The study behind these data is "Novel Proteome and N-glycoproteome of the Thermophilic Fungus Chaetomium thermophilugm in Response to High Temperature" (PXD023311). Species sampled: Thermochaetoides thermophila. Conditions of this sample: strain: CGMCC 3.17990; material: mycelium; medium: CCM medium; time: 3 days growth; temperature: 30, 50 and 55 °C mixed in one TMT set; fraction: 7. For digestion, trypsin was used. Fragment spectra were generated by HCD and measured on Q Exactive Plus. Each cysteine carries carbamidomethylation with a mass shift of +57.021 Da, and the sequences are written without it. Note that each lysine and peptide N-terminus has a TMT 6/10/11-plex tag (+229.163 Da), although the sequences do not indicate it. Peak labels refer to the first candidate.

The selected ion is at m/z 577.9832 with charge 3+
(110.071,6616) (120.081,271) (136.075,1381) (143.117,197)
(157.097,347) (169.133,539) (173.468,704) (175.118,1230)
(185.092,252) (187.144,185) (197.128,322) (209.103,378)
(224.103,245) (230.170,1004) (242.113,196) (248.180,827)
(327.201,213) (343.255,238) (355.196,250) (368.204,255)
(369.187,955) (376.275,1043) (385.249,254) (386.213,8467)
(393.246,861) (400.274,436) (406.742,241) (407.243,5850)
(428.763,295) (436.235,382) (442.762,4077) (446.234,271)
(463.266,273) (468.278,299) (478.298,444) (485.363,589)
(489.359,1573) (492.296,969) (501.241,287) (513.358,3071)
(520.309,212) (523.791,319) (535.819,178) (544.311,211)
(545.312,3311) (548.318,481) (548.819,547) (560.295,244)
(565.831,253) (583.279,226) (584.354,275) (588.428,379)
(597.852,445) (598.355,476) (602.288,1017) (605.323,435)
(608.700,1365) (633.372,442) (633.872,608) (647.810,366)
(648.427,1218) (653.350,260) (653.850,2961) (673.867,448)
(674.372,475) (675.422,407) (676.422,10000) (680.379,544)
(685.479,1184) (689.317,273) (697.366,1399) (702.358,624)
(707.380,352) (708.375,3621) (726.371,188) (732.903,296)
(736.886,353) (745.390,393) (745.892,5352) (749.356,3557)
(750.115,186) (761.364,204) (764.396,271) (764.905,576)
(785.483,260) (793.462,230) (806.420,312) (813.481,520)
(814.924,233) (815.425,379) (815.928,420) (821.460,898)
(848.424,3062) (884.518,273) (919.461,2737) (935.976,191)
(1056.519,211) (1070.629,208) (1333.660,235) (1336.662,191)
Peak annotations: 175.118 y(1) +R | 386.213 y(3) +PN | 501.241 y(4) +D | 602.288 y(5) +T | 749.356 y(6) +F | 848.424 y(7) +V | 919.461 y(8) +A | 1056.519 y(9) +H | 343.255 b(1) +L | 400.274 b(2) +G | 513.358 b(3) +L | 676.422 b(4) +Y | 813.481 b(5) +H | 407.243 b(5)++ | 884.518 b(6) +A | 442.762 b(6)++ | 492.296 b(7)++ +V | 565.831 b(8)++ +F | 673.867 b(10)++ +TD | 368.204 y(3)-H2O | 369.187 y(3)-NH3 | 485.363 a(3) | 648.427 a(4) | 785.483 a(5) | 209.103 internal-HA | 110.071 imm(H) | 120.081 imm(F) | 136.075 imm(Y) | 230.170 intact tag | 674.372 b(10)++ isotope
Call: LGLYHAVFTDPNR
Certainty: 99%
Mods: only the fixed ones
Calculated mass: 1730.9307 Da
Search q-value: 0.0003
Protein: tRNA nucleotidyltransferase-like protein (CTHT_0033980, G0S630)
Position in protein: 289-301
Precursor neutral mass: 1730.928 Da